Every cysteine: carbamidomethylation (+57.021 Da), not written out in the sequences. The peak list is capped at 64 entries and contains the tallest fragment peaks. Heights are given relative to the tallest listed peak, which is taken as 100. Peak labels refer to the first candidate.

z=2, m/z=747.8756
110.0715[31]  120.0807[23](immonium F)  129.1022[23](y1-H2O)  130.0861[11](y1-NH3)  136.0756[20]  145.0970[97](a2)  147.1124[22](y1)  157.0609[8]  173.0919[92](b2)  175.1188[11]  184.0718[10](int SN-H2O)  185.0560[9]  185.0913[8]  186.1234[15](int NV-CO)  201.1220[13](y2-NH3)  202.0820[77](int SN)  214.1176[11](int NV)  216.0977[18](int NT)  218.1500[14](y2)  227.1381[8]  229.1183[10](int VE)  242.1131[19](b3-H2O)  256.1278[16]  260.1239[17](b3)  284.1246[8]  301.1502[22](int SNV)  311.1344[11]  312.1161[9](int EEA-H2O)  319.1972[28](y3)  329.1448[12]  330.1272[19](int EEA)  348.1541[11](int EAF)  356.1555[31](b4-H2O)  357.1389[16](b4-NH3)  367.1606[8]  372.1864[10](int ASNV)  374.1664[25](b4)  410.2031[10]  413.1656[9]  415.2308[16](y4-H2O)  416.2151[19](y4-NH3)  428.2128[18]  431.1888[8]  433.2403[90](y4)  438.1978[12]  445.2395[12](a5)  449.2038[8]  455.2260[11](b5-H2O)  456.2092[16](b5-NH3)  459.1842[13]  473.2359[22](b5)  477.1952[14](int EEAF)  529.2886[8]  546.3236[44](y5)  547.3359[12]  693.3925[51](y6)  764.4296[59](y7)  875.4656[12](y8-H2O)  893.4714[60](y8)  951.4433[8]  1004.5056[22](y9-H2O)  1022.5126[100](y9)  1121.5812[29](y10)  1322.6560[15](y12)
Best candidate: TASNVEEAFINTAK (prob. 0.99)
Modifications: none | Calculated monoisotopic mass: 1493.7362 Da | Neutral mass: 1493.737 Da

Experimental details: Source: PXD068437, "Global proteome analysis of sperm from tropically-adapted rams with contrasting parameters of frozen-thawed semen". The biological source of the sample is Ovis aries. The sample: strain: hair sheep. Cleavage enzyme: trypsin. Data acquired on Q Exactive Plus.